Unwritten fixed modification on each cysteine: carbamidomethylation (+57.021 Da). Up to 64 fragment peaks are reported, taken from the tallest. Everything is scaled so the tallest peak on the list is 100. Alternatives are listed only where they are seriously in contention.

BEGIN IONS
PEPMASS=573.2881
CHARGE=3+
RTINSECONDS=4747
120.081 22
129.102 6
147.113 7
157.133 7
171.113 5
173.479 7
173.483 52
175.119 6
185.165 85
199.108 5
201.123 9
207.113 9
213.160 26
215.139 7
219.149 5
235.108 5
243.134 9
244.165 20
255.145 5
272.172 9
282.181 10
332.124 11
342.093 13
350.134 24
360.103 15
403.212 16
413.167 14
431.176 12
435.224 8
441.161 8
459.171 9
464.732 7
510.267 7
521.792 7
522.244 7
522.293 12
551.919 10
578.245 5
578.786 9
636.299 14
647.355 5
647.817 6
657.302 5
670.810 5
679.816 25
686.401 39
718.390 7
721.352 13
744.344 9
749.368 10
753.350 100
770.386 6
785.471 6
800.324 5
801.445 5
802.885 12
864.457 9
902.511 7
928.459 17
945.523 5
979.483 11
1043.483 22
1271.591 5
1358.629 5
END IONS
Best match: IVFSDIDGTIM(+15.99)HEPK - near certain
Modifications: oxidation on M11 | Molecular formula: C76H120N18O25S | Calculated mass: 1716.8393 Da | Explained intensity: 61% | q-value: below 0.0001 | Organism: Chlamydomonas reinhardtii | Measured neutral mass: 1716.842 Da | Residues the ladder does not order: G8-T9, H12-E13
Fragment annotation: {"y1": 147.113, "y2": 244.165, "y4": 510.267, "y5": 657.302, "y6": 770.386, "y8": 928.459, "y8(2+)": 464.732, "y9": 1043.483, "y9(2+)": 522.244, "y10(2+)": 578.786, "y11": 1271.591, "y11(2+)": 636.299, "y12": 1358.629, "y12(2+)": 679.816, "y13(2+)": 753.350, "y14(2+)": 802.885, "b2": 213.160, "y1-18": 129.102, "y8-64": 864.457, "y9-64": 979.483, "y12-64(2+)": 647.817, "y12-18(2+)": 670.810, "y13-64(2+)": 721.352, "y13-18(2+)": 744.344, "a2": 185.165, "int(FS-28)": 207.113, "int(TI)": 215.139, "int(FS)": 235.108, "int(FSD-18)": 332.124, "int(FSD)": 350.134, "int(SDID)": 431.176, "imm(F)": 120.081}
Probable second peptide in the scan: EDDVIGIMPR [z=2] - y1 175.119, y2 272.172, b3 360.103, y3 403.212, b4 459.171, y6 686.401, y7 785.471

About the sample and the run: Sampled organism(s): Chlamydomonas reinhardtii. Experimental condition: material: soluble secretome of mating gametes; extract: SDS-PAGE gel slice, tryptic digest. The proteins were cleaved with trypsin. Instrument used: Orbitrap Fusion. Fragmentation used: HCD.